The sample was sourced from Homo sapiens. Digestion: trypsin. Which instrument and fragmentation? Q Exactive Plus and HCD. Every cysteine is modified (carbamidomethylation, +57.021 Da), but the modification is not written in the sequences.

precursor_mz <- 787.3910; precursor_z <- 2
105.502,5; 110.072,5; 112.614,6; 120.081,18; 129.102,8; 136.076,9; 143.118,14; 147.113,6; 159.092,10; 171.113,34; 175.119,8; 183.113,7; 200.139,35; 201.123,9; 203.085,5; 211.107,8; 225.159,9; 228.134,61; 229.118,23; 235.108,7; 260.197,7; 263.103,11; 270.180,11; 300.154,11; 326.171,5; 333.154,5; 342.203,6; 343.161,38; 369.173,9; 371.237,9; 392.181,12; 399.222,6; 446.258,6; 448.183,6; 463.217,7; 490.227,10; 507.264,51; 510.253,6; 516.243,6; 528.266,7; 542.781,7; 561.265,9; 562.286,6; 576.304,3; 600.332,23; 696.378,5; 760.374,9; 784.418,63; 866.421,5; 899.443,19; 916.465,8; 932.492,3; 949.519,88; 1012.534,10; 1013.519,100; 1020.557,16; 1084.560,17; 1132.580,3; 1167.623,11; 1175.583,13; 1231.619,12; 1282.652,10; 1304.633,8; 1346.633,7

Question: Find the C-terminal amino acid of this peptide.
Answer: Arginine, R.

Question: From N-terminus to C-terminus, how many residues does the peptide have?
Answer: Residue count: 14.

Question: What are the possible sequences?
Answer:
1) NLDFAPGVNM(+15.99)QPVR (very high)

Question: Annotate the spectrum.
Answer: [(120.081, "F immonium"), (175.119, "y1+"), (200.139, "a2+"), (201.123, "int(LD-CO)"), (211.107, "b2-NH3+"), (228.134, "b2+"), (229.118, "int(LD)"), (235.108, "int(DF-CO)"), (263.103, "int(DF)"), (343.161, "b3+"), (371.237, "y3+"), (490.227, "b4+"), (507.264, "y9++"), (542.781, "y10++"), (561.265, "b5+"), (696.378, "y6-CH4SO+"), (760.374, "y6+"), (899.443, "y8-NH3+"), (916.465, "y8+"), (949.519, "y9-CH4SO+"), (1013.519, "y9+"), (1020.557, "y10-CH4SO+"), (1084.560, "y10+"), (1167.623, "y11-CH4SO+"), (1231.619, "y11+"), (1282.652, "y12-CH4SO+"), (1346.633, "y12+")]
Probably co-isolated: VAVEYLDPSPEVQK/2 at m/z 787.41, with y1+ 147.113, b2+ 171.113, b3+ 270.180, b4+ 399.222, b5+ 562.286, y5+ 600.332, y7+ 784.418, y9+ 1012.534, y11+ 1304.633